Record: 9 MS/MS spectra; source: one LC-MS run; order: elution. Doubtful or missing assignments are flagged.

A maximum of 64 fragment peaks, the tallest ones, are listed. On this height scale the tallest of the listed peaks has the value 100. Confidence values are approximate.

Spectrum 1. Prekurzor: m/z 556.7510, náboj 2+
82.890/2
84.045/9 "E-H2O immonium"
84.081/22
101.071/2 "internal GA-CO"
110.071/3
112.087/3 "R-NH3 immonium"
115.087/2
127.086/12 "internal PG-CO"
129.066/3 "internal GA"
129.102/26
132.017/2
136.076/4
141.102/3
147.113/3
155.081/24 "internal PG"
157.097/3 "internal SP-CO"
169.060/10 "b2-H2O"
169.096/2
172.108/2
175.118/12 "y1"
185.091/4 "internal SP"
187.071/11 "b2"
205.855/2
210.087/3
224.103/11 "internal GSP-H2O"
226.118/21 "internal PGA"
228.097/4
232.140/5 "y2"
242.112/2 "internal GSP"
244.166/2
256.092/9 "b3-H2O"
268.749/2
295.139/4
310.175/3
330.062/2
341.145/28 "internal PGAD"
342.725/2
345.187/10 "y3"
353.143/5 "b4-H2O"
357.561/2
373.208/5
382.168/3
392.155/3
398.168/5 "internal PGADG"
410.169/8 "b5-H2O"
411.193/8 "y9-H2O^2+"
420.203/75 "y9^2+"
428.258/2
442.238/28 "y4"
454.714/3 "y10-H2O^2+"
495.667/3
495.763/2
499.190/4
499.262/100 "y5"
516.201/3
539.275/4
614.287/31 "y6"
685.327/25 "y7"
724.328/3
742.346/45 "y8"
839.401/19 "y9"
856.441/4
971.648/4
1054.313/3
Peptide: EGSPGADGPP(ox)GR
Conf.: likely, 75%

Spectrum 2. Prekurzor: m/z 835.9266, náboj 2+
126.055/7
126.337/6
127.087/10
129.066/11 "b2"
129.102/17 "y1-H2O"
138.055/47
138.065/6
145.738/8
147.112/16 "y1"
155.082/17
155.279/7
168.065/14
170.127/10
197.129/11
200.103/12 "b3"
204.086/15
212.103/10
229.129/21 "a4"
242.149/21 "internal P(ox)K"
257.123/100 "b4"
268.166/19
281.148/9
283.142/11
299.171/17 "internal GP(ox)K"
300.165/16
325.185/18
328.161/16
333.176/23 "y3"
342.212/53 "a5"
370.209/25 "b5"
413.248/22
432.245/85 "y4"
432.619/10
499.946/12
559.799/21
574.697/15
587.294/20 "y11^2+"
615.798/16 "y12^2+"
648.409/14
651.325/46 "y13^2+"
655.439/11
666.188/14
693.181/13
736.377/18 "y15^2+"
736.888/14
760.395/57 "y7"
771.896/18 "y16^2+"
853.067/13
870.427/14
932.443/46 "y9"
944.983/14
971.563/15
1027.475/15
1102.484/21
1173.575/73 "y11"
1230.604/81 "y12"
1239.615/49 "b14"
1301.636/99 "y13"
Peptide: GAAGIAGP(ox)KGDRGDVGEK
Conf.: likely, 70%

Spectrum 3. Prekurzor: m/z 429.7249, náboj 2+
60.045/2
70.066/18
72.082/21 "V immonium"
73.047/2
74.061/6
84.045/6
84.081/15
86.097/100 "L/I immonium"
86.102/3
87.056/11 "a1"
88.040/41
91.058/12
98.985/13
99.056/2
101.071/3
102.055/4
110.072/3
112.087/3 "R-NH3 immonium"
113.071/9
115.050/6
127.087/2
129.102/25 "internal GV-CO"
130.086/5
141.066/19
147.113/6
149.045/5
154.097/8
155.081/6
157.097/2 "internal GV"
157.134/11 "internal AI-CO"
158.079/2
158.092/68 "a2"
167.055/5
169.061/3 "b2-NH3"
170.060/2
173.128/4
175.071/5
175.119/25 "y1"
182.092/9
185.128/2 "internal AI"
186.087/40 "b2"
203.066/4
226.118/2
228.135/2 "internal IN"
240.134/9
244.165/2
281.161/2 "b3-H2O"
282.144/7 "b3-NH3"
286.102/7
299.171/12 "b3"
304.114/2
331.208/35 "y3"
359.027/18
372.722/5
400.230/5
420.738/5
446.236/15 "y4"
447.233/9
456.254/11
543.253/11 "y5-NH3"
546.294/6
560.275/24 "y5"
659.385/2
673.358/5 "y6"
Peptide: NAINN(deam)GVR
Conf.: confident, 99%

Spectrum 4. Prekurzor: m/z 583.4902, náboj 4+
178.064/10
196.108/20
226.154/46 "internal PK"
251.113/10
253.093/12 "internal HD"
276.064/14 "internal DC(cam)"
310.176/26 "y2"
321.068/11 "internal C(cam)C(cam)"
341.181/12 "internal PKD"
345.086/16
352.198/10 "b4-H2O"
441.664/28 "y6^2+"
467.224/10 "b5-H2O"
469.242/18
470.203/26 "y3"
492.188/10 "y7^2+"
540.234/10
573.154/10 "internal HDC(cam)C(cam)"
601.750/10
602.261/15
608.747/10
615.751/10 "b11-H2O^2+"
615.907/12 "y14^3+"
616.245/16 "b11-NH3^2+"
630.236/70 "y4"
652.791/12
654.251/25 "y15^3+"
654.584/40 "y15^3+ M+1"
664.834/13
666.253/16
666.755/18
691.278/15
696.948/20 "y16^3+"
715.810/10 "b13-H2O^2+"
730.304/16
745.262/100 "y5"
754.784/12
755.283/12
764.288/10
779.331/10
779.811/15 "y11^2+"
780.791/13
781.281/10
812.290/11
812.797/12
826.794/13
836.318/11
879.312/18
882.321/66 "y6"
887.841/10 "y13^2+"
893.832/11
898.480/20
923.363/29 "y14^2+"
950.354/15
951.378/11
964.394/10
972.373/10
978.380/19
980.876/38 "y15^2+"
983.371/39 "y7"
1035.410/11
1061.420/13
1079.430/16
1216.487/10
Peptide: GSPKDATDRC(cam)C(cam)VTHDC(cam)C(cam)YK at M+1
Conf.: confident, 99%

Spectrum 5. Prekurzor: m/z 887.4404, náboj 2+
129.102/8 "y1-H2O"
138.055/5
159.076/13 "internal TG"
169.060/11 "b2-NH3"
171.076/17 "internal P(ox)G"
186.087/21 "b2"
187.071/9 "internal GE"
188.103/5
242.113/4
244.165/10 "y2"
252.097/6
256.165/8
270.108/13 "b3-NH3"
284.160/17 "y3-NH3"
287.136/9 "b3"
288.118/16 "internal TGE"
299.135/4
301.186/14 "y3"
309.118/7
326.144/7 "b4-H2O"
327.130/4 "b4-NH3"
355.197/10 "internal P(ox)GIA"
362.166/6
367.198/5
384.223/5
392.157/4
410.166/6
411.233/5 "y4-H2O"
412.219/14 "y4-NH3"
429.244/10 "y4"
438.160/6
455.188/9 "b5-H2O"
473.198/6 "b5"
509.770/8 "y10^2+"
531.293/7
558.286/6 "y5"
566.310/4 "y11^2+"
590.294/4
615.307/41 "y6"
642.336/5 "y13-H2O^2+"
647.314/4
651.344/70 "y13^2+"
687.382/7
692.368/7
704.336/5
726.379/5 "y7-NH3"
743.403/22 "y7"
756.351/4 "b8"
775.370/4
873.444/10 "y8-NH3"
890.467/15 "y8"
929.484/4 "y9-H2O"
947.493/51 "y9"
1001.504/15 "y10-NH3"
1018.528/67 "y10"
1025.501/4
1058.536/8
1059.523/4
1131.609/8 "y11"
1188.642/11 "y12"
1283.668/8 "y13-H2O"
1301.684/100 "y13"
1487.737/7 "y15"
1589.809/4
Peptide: GQTGEP(ox)GIAGFKGEQGPK
Conf.: probable, 90%

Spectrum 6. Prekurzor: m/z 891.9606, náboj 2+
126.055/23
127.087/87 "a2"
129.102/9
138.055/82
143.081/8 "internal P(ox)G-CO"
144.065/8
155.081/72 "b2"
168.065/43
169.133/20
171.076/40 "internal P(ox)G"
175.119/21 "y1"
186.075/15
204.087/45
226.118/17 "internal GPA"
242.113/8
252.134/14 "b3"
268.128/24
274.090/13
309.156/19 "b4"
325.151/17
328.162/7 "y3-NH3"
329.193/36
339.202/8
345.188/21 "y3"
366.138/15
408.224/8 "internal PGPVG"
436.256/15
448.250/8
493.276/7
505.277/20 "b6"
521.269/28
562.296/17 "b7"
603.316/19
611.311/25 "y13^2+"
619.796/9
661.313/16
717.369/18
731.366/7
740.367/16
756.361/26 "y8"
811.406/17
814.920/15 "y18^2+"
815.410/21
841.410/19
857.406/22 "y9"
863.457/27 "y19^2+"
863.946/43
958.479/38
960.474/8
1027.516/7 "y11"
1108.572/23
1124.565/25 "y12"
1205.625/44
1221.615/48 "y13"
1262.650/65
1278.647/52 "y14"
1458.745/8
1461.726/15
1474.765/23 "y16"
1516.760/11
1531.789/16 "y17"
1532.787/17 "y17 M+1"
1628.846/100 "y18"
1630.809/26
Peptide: GPPGPVGPPGLTGPAGEP(ox)GR
Conf.: possible, 60%

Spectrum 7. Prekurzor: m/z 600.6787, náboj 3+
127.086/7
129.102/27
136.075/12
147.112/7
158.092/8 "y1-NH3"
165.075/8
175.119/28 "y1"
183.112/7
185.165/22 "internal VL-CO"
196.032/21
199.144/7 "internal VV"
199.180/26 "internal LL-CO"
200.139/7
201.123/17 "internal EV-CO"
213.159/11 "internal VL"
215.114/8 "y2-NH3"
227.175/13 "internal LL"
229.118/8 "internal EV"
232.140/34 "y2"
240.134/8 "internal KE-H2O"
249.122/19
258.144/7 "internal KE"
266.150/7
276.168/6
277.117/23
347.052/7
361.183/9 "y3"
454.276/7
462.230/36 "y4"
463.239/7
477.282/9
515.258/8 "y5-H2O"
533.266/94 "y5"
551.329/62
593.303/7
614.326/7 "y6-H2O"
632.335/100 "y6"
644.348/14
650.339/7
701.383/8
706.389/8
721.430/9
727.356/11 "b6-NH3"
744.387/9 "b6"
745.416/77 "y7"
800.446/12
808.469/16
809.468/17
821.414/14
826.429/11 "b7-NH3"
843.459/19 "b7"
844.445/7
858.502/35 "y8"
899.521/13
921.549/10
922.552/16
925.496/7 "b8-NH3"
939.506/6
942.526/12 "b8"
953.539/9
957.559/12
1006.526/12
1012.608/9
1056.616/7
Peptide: VSKEK(carb)EVVLLVATEGR
Conf.: possible, 50%
Lower-ranked matches: VSK(carb)EKEVVLLVATEGR - unlikely, 35%

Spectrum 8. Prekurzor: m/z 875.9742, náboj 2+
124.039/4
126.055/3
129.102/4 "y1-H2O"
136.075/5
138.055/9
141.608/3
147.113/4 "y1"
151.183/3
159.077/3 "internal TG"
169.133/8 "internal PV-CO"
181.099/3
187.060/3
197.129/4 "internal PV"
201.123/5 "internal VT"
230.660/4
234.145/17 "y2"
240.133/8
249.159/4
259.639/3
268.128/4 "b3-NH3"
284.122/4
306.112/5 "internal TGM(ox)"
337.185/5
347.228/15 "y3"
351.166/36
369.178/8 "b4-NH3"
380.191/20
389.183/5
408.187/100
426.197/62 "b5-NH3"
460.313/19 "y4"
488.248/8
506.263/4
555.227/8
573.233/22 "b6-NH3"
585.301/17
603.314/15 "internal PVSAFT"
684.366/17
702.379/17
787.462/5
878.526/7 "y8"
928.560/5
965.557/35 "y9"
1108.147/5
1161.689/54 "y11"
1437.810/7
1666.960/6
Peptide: QGVTGM(ox)PVSAFTVILSK
Conf.: probable, 90%

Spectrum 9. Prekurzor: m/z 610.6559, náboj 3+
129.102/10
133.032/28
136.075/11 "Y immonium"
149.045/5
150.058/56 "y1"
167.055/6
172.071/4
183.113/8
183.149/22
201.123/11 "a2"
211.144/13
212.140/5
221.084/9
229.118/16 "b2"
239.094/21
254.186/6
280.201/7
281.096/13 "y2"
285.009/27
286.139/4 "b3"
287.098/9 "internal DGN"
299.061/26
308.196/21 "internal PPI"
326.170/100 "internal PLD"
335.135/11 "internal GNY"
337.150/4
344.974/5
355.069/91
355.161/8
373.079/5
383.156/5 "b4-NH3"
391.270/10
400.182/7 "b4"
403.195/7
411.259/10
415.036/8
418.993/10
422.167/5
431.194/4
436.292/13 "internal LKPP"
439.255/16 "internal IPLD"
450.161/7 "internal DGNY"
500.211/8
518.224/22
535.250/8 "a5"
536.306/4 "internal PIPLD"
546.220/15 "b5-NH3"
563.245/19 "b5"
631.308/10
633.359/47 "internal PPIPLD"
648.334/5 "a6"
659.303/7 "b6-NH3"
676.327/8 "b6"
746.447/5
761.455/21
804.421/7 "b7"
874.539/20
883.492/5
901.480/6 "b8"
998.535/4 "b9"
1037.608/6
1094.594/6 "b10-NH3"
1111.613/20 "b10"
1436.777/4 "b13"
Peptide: LDGNYLKPPIPLDLMM
Conf.: confident, 99%

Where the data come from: Species sampled: Homo sapiens. Human articular cartilage from osteoarthritis patients with or without type 2 diabetes was profiled to find protein (and lipid) differences linked to the metabolic osteoarthritis/diabetes phenotype. The proteomic part uses label-free shotgun LC-MS/MS of cartilage digests. Cartilage proteins digested with trypsin; peptides trapped and separated on a PepMap C18 nano column (180 min acetonitrile gradient), Q Exactive positive mode DDA top-10; label-free quantification in Proteome Discoverer 2.2. Experimental condition: material: cartilage tissue; clinical group: osteoarthritis; extract: tryptic peptide digest. Peptides were generated by digestion with trypsin. These are HCD spectra acquired on Q Exactive.